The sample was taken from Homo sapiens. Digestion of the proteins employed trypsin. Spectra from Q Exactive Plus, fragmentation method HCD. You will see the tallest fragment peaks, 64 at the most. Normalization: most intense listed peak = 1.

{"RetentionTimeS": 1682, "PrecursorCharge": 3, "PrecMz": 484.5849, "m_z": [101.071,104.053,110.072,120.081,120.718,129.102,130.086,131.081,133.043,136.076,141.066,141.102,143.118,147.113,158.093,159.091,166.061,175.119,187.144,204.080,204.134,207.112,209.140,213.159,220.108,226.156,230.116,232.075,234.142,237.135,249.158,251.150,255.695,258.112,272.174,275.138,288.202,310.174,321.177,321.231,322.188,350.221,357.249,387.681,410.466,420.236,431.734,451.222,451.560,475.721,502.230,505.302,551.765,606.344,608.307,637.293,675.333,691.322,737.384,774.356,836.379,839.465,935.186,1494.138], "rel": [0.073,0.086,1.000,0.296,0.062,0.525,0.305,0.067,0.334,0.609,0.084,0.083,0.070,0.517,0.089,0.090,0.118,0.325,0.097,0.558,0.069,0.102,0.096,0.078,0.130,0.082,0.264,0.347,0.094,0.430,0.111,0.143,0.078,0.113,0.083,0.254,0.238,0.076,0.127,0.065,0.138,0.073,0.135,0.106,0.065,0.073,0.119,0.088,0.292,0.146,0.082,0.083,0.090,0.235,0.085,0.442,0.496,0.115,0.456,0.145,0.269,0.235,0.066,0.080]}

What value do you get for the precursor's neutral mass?
It comes to 1450.733 Da, via (m/z − 1.00728) × 3.

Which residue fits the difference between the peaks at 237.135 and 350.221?
A residue mass of 113.084, that of leucine or isoleucine (L/I), matches the observed gap of 113.086.

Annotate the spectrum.
immonium Q (101.071); immonium H (110.072); immonium F (120.081); y(1)-NH3 (158.093); y(1) (175.119); a(2) (209.140); b(2) (237.135); y(2) (322.188); b(3) (350.221); y(6)++ (387.681); y(3) (451.222); y(11)+++ (451.560); y(8)++ (502.230); y(9)++ (551.765); y(10)++ (608.307); y(5) (637.293); y(6) (774.356)

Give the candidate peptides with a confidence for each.
VHLVTQHGEEFR - 99%